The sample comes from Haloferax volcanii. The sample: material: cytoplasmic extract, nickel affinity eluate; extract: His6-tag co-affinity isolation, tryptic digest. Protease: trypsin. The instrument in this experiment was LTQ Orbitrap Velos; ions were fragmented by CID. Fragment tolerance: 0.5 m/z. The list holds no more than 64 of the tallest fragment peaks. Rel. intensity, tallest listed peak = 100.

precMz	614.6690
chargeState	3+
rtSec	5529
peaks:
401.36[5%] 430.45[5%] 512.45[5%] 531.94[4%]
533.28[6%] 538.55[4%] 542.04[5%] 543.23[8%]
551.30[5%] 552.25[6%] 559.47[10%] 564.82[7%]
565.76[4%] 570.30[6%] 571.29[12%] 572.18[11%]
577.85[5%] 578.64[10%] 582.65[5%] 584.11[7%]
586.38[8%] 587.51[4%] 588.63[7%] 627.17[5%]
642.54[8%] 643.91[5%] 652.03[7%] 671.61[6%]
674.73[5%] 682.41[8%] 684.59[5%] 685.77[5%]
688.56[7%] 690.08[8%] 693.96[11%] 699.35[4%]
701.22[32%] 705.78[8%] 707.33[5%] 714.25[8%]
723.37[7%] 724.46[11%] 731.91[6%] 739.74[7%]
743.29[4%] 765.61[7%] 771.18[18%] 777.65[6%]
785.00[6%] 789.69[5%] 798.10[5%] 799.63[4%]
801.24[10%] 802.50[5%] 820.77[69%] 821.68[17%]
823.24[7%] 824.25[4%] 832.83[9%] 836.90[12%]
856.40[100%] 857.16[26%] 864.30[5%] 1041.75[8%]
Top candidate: AVASLGDRAAELEEKVAL, 99%
Modified residues: none | Theoretical neutral mass: 1840.9894 Da | Mass error: -2.3 ppm | Share of listed intensity explained: 45% | Cleavages seen: 10 of 17 | Measured neutral mass: 1840.985 Da | Order not fixed by the main ion series: A1-V2, S4-L5, G6-E11
What each peak is:
y4+ 430.45
y5+ 559.47
b17+++ 571.29
b13++ 642.54
y6+ 688.56
y13++ 701.22
b15++ 771.18
y15++ 801.24
b16++ 820.77
y16++ 836.90
b17++ 856.40
b11+ 1041.75